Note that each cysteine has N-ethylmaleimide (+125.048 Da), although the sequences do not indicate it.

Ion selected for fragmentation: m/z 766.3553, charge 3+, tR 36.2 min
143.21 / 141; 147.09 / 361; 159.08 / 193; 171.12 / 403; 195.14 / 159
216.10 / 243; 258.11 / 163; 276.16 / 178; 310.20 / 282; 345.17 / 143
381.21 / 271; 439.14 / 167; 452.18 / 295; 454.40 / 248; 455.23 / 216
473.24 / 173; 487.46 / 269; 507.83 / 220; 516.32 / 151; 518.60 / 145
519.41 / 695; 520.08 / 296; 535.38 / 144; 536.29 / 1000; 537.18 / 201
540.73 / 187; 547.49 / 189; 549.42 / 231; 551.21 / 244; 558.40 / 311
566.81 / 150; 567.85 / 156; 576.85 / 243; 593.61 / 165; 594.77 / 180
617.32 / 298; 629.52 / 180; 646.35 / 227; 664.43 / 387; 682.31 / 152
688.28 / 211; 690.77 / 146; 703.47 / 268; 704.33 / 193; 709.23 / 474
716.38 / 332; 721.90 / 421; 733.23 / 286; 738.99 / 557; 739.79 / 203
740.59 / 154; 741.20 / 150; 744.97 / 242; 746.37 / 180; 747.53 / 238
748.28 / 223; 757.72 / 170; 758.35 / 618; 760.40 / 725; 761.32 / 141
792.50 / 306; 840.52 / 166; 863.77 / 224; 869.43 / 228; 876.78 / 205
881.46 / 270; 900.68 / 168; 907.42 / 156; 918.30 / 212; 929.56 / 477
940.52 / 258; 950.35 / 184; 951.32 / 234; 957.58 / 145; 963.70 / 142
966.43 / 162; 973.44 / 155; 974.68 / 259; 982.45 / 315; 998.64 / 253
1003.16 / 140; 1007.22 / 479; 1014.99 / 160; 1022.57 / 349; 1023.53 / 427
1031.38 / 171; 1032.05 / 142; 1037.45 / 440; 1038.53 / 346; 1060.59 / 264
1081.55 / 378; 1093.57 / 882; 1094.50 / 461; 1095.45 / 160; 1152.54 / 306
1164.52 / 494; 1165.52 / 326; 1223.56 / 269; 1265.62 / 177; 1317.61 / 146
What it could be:
- (carb)-KLGEM(ox)WNNTAADDKQPYEK, probability 0.80
- anything else, probability 0.20
Measured neutral mass: 2296.044 Da
Identified fragments: b2(2+) (143.21), y1 (147.09), imm(W) (159.08), y2 (276.16), y3 (439.14), y4 (536.29), y4+i (537.18), y9(2+) (547.49), b9-H2O(2+) (558.40), b11-H2O(2+) (629.52), y5-H2O (646.35), y5 (664.43), y13(2+) (747.53), precursor-H2O(3+) (760.40), y6 (792.50), y14(2+) (840.52), b15(2+) (881.46), y7 (907.42), y17(2+) (1007.22), y8 (1022.57), y9 (1093.57), y9+i (1094.50), y10 (1164.52), y10+i (1165.52), y11 (1265.62)

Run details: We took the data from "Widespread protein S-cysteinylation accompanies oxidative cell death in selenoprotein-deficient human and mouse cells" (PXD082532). The study covers Homo sapiens and Mus musculus. Conditions of this sample: extract: in-gel tryptic digest. enzyme=trypsin. Mass spectrometer: Orbitrap Fusion Lumos. Fragmentation method: HCD. Fragment tolerance: 0.5 m/z.